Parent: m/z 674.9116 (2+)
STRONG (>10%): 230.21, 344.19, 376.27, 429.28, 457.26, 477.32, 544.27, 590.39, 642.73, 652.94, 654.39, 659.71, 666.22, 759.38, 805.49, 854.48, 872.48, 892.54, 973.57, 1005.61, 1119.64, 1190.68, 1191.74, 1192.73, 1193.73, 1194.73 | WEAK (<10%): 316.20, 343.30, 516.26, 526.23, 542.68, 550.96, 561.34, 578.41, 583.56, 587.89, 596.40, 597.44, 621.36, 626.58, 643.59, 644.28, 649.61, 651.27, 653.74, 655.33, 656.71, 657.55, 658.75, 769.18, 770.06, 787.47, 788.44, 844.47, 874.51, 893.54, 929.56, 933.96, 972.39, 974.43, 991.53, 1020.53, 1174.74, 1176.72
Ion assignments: 376.27: y1 | 477.32: y2 | 590.39: y3 | 805.49: y5 | 892.54: y6 | 1005.61: y7 | 344.19: b1 | 457.26: b2 | 544.27: b3 | 759.38: b5 | 872.48: b6 | 973.57: b7 | 787.47: y5-H2O | 788.44: y5-NH3 | 874.51: y6-H2O | 526.23: b3-H2O | 654.39: b4-H2O | 854.48: b6-H2O | 316.20: a1 | 429.28: a2 | 516.26: a3 | 844.47: a6 | 666.22: parent-H2O^2+ | 893.54: y6 13C | 974.43: b7 13C
Likeliest peptide: [+229.1629]-NISQSLTK[+229.1629] (99%)
Molecular formula: C53[13C]8H107N13[15N]2O18
Explained intensity: 59%
Bonds covered: 6 of 7
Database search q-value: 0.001
Measured neutral mass: 1347.809 Da
Order not fixed by the main ion series: Q4-S5

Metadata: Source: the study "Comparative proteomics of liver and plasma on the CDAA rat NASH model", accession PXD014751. The biological source of the sample is Rattus norvegicus. Sample details: strain: Han Wistar (RjHan:WI); time: 12 weeks on diet; diet: CDAA and CSAA animals mixed in one TMT plex. Cleaved with trypsin. MS/MS on Orbitrap Fusion Lumos, fragmentation by CID. Fragment masses are of low resolution, good to about 0.5 m/z.